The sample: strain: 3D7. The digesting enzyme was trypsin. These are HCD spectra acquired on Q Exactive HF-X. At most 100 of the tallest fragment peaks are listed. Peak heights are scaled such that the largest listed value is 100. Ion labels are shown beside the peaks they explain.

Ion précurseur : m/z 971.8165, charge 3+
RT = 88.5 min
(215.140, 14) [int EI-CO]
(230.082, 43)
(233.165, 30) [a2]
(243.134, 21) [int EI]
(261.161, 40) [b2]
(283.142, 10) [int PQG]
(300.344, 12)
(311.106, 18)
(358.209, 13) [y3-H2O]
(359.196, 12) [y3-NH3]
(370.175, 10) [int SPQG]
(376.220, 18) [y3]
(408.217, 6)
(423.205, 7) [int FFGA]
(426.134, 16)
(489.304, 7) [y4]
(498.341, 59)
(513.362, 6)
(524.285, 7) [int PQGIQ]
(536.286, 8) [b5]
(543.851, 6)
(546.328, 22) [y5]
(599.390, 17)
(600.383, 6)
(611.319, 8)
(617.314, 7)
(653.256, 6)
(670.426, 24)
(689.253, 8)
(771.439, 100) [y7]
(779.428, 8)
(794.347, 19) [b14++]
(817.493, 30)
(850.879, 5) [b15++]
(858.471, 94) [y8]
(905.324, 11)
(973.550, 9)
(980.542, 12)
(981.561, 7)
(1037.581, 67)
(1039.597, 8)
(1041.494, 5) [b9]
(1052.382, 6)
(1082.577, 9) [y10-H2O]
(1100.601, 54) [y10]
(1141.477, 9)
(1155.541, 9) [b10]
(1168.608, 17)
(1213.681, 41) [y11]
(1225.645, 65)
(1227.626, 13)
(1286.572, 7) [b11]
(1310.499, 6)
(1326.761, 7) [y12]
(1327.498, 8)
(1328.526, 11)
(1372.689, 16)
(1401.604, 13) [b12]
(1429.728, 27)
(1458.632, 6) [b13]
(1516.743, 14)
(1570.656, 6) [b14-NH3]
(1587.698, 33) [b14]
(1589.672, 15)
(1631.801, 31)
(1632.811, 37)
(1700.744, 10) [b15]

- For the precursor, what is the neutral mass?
  Mass (neutral) 2912.428 Da, computed as (m/z − 1.00728) × 3.

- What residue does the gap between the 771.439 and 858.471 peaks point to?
  The gap amounts to 87.032; the matching residue is serine (S) at residue mass 87.032.

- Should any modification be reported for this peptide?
  No reportable modification.

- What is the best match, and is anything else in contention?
  IFFGAFKDDNMDGEILEISPQGIQTK
Confidence: near certain, 99%

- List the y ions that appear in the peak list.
  y3, y4, y5, y7, y8, y10, y11 and y12.

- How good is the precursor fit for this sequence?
  We calculate m/z 971.8161, so the error is +0.4 ppm.

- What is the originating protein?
  MORN repeat protein, putative (PF3D7_1461400, Q8IKL8), residues 236 to 261.

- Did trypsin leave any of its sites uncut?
  Missed cleavages: 1; C-terminal to K7.